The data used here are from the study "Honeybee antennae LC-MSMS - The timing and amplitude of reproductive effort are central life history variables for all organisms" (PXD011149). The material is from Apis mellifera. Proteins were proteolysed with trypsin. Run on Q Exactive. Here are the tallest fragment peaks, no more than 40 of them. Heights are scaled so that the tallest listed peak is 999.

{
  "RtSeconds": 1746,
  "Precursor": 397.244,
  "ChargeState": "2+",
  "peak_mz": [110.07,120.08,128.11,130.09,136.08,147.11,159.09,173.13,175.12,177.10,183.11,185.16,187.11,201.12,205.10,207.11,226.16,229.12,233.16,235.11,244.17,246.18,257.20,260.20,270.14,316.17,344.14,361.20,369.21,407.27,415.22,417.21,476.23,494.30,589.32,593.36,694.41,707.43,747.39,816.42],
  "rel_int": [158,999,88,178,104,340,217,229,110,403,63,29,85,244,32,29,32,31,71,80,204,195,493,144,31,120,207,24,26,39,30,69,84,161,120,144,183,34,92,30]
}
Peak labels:
y1 +K: 147.11
y2 +L: 260.20
y3 +F: 407.27
y4 +S: 494.30
y5 +V: 593.36
y6 +T: 694.41
b2 +VT: 201.12
y1-17: 130.09
b2-18: 183.11
b4-18: 369.21
a2: 173.13
VS internal: 187.11
SF-28 internal: 207.11
SF internal: 235.11
imm F: 120.08
Suggested sequence: VTVSFLK
Probability: 99%
Next best: nothing close
Share of listed intensity explained: 49% | Bond coverage: 6 of 6 | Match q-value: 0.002 | Protein: Fasciclin-1 isoform X1 (LOC411344, A0A7M7MN03) | Protein positions: 269-275 | Neutral mass: 792.473 Da | Residues the ladder does not order: none